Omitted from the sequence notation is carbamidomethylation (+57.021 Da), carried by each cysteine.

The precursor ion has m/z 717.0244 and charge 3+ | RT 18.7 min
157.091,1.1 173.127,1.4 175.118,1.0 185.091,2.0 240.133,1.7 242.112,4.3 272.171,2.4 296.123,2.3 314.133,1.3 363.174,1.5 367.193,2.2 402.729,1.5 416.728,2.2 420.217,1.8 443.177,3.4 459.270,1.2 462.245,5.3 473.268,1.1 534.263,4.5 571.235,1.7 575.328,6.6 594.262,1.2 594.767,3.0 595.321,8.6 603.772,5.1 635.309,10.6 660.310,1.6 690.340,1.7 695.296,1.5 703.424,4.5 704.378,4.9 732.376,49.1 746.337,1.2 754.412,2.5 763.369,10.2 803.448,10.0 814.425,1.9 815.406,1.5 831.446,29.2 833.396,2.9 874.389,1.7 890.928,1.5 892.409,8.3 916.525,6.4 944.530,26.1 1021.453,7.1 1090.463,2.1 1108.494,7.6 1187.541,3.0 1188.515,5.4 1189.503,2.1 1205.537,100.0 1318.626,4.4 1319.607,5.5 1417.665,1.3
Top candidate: [+42.0106]-AQKPQHVIPSEEQTNSASR
ID confidence: 99%
Monoisotopic mass: 2148.0560 Da
Mass error: -2.1 ppm
Share of listed intensity explained: 84%
Cleavages seen: 13 of 18
Source protein: Uncharacterized protein (SMACR_00362, A0A8S8ZJA0)
Location: 2-20
Organism: Sordaria macrospora
Neutral mass: 2148.051 Da
Residues whose order the peaks leave open: A1-Q2, K3-Q5, S16-S18
Fragment assignments: y1 at 175.118, y4 at 420.217, y5 at 534.263, y6 at 635.309, y7 at 763.369, y8 at 892.409, y9 at 1021.453, y10 at 1108.494, y11 at 1205.537, y12 at 1318.626, b2 at 242.112, b5 at 595.321, b6 at 732.376, b7 at 831.446, b8 at 944.530, y7-17 at 746.337, y11-17 at 1188.515, y11-18^2+ at 594.262, y15-17^2+ at 833.396, b7-17 at 814.425, a6 at 704.378, a7 at 803.448, int. PS at 185.091, int. PSE-18 at 296.123, int. PSE at 314.133, int. PQH at 363.174, int. PSEE at 443.177, int. PQHV at 462.245, int. PSEEQ at 571.235, int. PQHVI at 575.328

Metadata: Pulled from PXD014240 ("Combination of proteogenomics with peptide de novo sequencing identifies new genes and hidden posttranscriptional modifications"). Source organism: Sordaria macrospora. Sample details: strain: R19027 (wild type); genotype: wild type; genome: PRJNA391581; material: mycelium; time: 7 days; medium: BMM liquid medium; method: trypsin digestion, pH 8. Digested with trypsin.